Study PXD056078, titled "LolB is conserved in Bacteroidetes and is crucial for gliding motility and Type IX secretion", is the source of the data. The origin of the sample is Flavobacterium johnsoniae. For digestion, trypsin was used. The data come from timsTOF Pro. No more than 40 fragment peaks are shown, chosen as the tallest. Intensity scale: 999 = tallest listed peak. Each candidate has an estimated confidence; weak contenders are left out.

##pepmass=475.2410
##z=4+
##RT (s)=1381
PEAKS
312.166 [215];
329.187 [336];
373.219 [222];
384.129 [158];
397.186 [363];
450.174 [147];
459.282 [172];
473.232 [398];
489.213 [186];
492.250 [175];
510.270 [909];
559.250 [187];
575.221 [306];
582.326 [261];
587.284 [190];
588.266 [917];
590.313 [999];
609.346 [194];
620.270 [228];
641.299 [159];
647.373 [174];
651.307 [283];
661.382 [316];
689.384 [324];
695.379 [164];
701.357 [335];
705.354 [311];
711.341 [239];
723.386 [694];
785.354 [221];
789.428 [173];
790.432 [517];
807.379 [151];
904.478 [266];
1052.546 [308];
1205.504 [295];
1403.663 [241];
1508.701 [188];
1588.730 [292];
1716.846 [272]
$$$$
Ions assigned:
590.313,y5
689.384,y6
790.432,y7
904.478,y8
641.299,y11++
705.354,y12++
329.187,y3-H2O
489.213,b8-NH3++
First choice: FNQVKDDFNTVKDEAK
Match probability: 0.90
PTMs: none; Calculated mass: 1896.9218 Da; Explained intensity: 25%; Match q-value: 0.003; Protein match: Gas vesicle protein (Fjoh_2313, A5FHH2); Position in protein: 73-88; Residues whose order the peaks leave open: F1-V4, D6-F8, K12-K16